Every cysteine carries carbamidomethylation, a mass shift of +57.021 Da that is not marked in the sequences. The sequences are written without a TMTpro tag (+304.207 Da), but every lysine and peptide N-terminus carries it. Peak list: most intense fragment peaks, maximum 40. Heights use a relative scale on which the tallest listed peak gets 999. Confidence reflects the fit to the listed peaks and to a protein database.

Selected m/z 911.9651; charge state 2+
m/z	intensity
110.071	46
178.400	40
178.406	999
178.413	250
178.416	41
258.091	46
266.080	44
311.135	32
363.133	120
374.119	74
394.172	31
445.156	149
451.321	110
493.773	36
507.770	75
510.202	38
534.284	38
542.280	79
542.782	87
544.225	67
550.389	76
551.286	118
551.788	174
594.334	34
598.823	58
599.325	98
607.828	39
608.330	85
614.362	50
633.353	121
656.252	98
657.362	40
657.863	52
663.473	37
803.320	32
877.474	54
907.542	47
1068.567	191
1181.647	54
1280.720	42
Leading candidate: DNVPFHSLVFPCS, fairly confident
Error: +6.1 ppm
Bond coverage: 9 of 12
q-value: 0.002
Taxon: Homo sapiens
Observed mass: 1821.916 Da
Ions assigned: imm. H = 110.07, y2 = 266.08, y3 = 363.13, b6^2 = 507.77, y4 = 510.20, b2 = 534.28, b7-H2O^2 = 542.28, b7-H2O^2 isotope = 542.78, b7^2 = 551.29, b8-H2O^2 = 598.82, b8^2 = 607.83, b3 = 633.35, b9^2 = 657.36, b9^2 isotope = 657.86, b5 = 877.47

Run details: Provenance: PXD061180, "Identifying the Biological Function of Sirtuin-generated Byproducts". Sample source (organism): Homo sapiens. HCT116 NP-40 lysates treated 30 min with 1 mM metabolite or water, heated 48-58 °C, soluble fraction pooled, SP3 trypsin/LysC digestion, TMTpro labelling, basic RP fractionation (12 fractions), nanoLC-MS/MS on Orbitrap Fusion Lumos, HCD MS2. Experimental condition: strain: HCT116; material: cell lysate; extract: soluble fraction after 48-58 °C heat gradient; multiplexed treatments: water control, O-acetyl-ADP-ribose, ADP-ribose, nicotinamide, NAD, AMP (1 mM each). Protease for the digest: trypsin. The mass spectrometer used was Orbitrap Fusion Lumos, with HCD as the fragmentation method.